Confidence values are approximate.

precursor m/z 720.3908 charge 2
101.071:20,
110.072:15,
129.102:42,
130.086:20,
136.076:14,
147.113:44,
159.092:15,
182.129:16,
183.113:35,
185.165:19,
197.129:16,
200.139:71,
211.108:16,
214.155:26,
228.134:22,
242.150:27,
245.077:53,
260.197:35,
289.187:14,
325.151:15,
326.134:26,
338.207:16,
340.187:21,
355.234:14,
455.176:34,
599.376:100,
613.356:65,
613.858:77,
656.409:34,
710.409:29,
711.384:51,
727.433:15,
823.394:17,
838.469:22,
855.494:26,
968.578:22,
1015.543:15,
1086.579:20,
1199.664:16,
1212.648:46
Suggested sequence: QVDELQQPLELK
Probability: 99%
Modified residues: none
Formula: C63H106N16O22
Calculated monoisotopic mass: 1438.7668 Da
Precursor error: +0.2 ppm
Explained intensity: 62%
Organism: Mus musculus
Observed mass: 1438.767 Da
Order not fixed by the main ion series: Q1-V2, D3-E4, P8-E10
Identified fragments: a1 = 101.071; y1-H2O = 129.102; y1-NH3 = 130.086; y1 = 147.113; a2 = 200.139; b2-NH3 = 211.108; b2 = 228.134; int DE = 245.077; y2 = 260.197; b3-H2O = 325.151; b3-NH3 = 326.134; int PLE = 340.187; b4-NH3 = 455.176; y5 = 599.376; y6-NH3 = 710.409; parent-H2O^2 = 711.384; y6 = 727.433; b7-H2O = 823.394; y7-NH3 = 838.469; y7 = 855.494; y8 = 968.578; y10 = 1212.648
Likely co-fragmented peptide: QLLAEQENIIAAK (2+, m/z 720.91): b2 = 242.150; y3 = 289.187; b3 = 355.234; y9 = 1015.543; y10 = 1086.579; y11 = 1199.664

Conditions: The sample under study is from Mus musculus. Sample conditions: strain: T. gondii ME49 expressing GFP and luciferase; material: bone marrow-derived dendritic cells; treatment: Toxoplasma gondii infection; time: 2 h post-infection. The protein sample was treated with trypsin for digestion. Instrument = Q Exactive HF; fragmentation = HCD.